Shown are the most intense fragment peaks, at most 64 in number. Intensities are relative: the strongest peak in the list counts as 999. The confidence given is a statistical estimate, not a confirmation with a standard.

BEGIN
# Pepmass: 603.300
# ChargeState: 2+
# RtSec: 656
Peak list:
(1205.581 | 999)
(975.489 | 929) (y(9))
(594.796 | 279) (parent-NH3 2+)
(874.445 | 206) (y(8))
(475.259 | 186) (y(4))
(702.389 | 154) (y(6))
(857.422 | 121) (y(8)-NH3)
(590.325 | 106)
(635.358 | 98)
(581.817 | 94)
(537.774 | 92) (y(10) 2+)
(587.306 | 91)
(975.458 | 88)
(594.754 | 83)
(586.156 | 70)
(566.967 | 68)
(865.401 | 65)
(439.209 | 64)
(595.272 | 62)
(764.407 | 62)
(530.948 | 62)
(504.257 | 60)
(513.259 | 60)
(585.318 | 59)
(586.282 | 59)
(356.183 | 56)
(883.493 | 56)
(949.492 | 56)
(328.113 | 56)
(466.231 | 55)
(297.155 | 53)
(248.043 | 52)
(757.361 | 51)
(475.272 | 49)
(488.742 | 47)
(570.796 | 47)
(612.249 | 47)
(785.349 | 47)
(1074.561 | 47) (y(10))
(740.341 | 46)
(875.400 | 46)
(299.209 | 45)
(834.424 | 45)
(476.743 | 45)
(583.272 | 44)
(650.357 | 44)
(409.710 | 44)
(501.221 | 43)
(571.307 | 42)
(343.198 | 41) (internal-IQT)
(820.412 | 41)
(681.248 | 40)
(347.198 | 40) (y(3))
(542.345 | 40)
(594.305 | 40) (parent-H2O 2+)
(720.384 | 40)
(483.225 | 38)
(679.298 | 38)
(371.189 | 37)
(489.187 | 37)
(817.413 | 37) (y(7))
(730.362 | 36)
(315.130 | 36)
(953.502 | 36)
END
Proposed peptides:
  MVTGDNIQTAR (50%)
  MVTGDNLQTAR (50%)
Mass alone cannot separate the I and L versions.
Neutral mass: 1204.585 Da

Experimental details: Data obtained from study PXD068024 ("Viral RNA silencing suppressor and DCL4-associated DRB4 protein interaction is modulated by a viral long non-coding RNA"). The sample was taken from Nicotiana benthamiana. The digesting enzyme was trypsin.